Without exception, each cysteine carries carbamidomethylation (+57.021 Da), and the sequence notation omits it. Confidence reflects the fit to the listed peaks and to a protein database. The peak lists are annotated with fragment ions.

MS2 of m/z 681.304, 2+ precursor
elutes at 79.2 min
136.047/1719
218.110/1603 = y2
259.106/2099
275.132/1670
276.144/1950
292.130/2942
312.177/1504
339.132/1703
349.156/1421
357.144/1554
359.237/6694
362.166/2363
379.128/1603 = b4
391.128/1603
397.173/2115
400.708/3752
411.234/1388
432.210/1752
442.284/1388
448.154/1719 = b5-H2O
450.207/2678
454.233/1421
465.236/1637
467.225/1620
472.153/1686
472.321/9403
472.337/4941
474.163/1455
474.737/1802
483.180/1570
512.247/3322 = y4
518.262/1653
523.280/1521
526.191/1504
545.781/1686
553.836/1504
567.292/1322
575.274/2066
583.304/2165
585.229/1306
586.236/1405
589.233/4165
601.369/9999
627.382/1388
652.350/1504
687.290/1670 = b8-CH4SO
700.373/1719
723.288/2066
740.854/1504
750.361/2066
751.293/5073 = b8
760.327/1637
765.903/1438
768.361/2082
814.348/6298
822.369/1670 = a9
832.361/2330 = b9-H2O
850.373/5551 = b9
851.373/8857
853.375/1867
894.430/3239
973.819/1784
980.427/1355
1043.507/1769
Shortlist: {"GSM[Oxidation]SSADVVFFAQ": 0.90}
PTMs: oxidation on M3
Monoisotopic mass: 1360.5969 Da
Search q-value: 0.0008
Stretches of unproven order: G1-S4, S5-V8, A12-Q13

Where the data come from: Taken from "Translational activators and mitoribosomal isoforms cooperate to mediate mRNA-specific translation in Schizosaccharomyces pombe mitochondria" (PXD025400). The sample derives from Schizosaccharomyces pombe 927. The sample: material: mitochondria; extract: anti-cMyc immunoprecipitate. Digestion of the proteins employed trypsin. Mass spectrometer used: timsTOF Pro.